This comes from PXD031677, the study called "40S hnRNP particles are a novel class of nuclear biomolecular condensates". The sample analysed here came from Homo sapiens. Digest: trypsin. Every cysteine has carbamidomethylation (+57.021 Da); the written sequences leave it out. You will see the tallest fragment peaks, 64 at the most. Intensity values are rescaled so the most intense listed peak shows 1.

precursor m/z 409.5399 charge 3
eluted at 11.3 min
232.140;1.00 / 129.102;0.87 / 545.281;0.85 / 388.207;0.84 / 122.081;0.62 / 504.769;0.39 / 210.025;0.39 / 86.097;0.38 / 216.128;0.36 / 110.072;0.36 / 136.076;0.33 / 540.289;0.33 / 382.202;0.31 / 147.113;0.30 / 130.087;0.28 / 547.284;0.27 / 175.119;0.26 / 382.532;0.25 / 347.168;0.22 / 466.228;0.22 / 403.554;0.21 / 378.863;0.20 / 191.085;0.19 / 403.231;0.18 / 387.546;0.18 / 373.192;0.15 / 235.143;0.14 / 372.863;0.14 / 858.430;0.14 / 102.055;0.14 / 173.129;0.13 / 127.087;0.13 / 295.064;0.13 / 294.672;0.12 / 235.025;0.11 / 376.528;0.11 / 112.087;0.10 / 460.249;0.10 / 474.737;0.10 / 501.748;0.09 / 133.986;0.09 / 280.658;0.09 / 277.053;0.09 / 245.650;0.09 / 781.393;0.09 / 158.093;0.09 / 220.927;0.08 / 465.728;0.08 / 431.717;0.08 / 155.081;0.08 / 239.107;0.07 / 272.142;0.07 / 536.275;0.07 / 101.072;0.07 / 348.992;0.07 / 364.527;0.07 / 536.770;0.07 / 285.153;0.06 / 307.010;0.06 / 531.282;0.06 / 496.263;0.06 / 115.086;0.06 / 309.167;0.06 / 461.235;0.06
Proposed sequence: M(ox)AARPHSIDGR [high, 99%]
Mods: oxidation on M1; Elemental formula: C49H83N19O16S; Precursor error: -0.6 ppm; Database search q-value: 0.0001; Protein: Heterogeneous nuclear ribonucleoproteins A2/B1 (HNRNPA2B1, P22626); Precursor neutral mass: 1225.598 Da; Specificity: one end was not made by the enzyme
Identified fragments:
* 86.097 = immonium L/I
* 110.072 = immonium H
* 112.087 = immonium R-NH3
* 155.081 = b2-CH4SO
* 158.093 = y1-NH3
* 175.119 = y1
* 191.085 = a2
* 232.140 = y2
* 272.142 = b5²⁺
* 347.168 = y3
* 388.207 = prec-CH4SO³⁺
* 431.717 = b8-H2O²⁺
* 460.249 = y4
* 496.263 = y9-NH3²⁺
* 504.769 = y9²⁺
* 531.282 = y10-H2O²⁺
* 540.289 = y10²⁺
* 547.284 = y5
* 781.393 = y7